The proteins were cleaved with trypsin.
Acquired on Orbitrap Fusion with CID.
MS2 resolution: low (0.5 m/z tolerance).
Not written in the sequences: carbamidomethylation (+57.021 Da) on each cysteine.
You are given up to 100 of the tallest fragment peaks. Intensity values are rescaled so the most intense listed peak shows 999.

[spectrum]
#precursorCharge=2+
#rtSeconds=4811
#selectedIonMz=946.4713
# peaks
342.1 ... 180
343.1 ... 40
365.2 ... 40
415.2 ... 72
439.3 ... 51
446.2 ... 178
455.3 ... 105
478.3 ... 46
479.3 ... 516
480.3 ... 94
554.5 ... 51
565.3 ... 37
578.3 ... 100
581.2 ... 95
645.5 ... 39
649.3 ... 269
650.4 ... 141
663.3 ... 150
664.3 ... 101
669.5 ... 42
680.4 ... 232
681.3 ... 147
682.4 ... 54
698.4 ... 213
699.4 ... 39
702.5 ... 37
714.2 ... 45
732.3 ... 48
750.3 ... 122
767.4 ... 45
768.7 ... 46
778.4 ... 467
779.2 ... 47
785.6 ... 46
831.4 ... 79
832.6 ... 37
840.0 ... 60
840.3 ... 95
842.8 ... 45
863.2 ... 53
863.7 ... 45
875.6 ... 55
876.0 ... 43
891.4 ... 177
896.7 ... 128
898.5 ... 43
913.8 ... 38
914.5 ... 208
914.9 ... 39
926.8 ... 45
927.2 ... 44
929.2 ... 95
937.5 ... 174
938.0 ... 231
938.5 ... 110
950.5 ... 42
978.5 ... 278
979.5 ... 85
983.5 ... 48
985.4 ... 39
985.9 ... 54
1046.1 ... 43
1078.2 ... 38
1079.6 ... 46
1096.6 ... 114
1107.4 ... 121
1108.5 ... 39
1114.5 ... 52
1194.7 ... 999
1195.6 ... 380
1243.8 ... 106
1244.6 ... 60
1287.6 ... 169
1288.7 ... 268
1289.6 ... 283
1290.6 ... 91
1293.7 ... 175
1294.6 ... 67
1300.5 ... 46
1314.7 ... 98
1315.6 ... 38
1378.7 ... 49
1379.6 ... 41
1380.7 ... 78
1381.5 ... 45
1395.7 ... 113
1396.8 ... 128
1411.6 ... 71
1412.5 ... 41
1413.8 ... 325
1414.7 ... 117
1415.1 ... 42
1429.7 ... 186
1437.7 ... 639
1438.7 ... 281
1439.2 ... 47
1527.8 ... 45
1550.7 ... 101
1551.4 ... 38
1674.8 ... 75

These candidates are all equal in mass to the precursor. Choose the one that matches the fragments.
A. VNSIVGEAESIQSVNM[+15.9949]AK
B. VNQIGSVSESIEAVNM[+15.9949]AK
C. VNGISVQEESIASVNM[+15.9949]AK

B, peptide VNQIGSVSESIEAVNM[+15.9949]AK. Per candidate, the matched b and y ions number 11 for A, 27 for B and 11 for C.

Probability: 99%
Explained peaks:
m/z 1194.7: y(11)
m/z 1437.7: y(14)
m/z 479.3: y(4)
m/z 778.4: y(7)
m/z 1195.6: y(11)+i
m/z 1413.8: b(14)
m/z 1438.7: y(14)+i
m/z 978.5: y(9)
m/z 649.3: y(6)
m/z 680.4: b(7)-H2O
m/z 698.4: b(7)
m/z 914.5: b(9)
m/z 342.1: b(3)
m/z 891.4: y(8)
m/z 1293.7: y(12)
m/z 937.5: precursor-H2O²⁺
m/z 650.4: y(6)+i
m/z 1396.8: b(14)-NH3
m/z 1107.4: y(10)
m/z 1414.7: b(14)+i
m/z 1096.6: b(11)-H2O
m/z 1395.7: b(14)-H2O
m/z 1243.8: b(12)
m/z 455.3: b(4)
m/z 1550.7: y(15)
m/z 578.3: y(5)
m/z 1314.7: b(13)
m/z 581.2: b(6)-H2O
m/z 480.3: y(4)+i
m/z 979.5: y(9)+i
m/z 1380.7: y(13)
m/z 1674.8: b(16)
m/z 1294.6: y(12)+i
m/z 840.0: y(16)²⁺
m/z 1244.6: b(12)+i
m/z 1114.5: b(11)
m/z 554.5: y(10)²⁺
m/z 983.5: b(10)-H2O
m/z 785.6: b(8)
m/z 767.4: b(8)-H2O
m/z 1527.8: b(15)
m/z 365.2: y(3)
m/z 699.4: b(7)+i
m/z 1108.5: y(10)+i
m/z 1315.6: b(13)+i